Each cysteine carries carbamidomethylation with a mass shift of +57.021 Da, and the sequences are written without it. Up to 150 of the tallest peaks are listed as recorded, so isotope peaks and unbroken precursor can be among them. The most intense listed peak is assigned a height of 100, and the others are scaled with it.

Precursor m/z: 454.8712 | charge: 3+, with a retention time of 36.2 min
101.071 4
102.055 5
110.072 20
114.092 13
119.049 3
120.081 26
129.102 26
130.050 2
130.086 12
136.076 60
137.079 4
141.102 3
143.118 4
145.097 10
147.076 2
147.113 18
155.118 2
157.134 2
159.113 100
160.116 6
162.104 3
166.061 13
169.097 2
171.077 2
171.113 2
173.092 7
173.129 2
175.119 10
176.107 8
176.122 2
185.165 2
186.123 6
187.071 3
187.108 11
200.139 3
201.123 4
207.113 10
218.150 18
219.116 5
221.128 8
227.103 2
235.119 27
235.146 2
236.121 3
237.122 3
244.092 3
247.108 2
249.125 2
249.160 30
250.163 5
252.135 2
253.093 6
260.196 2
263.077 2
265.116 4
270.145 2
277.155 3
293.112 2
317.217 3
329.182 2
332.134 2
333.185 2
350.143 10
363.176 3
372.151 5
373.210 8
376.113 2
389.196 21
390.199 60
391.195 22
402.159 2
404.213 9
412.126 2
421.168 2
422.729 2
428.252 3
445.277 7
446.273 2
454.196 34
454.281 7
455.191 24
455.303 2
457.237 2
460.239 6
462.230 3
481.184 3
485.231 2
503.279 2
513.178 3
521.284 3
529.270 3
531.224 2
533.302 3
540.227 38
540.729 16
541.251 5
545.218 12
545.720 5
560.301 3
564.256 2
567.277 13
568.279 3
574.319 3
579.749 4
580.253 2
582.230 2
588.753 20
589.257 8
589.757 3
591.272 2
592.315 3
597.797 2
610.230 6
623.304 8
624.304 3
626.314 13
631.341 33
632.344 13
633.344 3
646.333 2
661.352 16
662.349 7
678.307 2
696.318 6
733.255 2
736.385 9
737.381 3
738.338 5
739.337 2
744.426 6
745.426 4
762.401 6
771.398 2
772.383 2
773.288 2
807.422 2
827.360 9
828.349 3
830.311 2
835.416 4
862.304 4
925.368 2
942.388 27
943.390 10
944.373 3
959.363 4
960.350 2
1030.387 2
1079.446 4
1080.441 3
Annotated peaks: 147.11 (y1) | 218.15 (y2) | 404.21 (y4) | 567.28 (y5) | 696.32 (y6) | 827.36 (y7) | 942.39 (y8) | 1079.45 (y9) | 540.23 (y9^2+) | 588.75 (y10^2+) | 187.11 (b2) | 129.10 (y1-H2O) | 130.09 (y1-NH3) | 200.14 (y2-H2O) | 201.12 (y2-NH3) | 329.18 (y3-H2O) | 678.31 (y6-H2O) | 925.37 (y8-NH3) | 531.22 (y9-H2O^2+) | 579.75 (y10-H2O^2+) | 169.10 (b2-H2O) | 159.11 (a2) | 350.14 (int PHD) | 481.18 (int PHDM) | 513.18 (int HDME) | 610.23 (int PHDME) | 773.29 (int PHDMEY) | 102.06 (imm(E)) | 110.07 (imm(H)) | 136.08 (imm(Y)) | 137.08 (imm(Y) isotope) | 160.12 (a2 isotope) | 540.73 (y9^2+ isotope) | 568.28 (y5 isotope) | 580.25 (y10-H2O^2+ isotope) | 589.26 (y10^2+ isotope) | 589.76 (y10^2+ 2nd isotope) | 943.39 (y8 isotope) | 1080.44 (y9 isotope)
Proposed sequence: SVPHDMEYGEAK
Probability correct: 99%
Lower-ranked matches: none found
Mods: none | Chemical formula: C58H87N15O21S | Precursor mass error: -0.3 ppm | Share of listed intensity explained: 42% | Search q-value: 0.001 | Observed mass: 1361.592 Da

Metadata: organism=Segatella baroniae B14. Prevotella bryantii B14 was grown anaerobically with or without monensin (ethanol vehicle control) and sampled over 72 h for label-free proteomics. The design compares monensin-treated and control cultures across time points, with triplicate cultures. Experimental condition: strain: B14; material: cells; medium: M2-B. Peptides were produced with trypsin as the protease. The peptide ions were fragmented by HCD; the mass spectrometer was Q Exactive HF.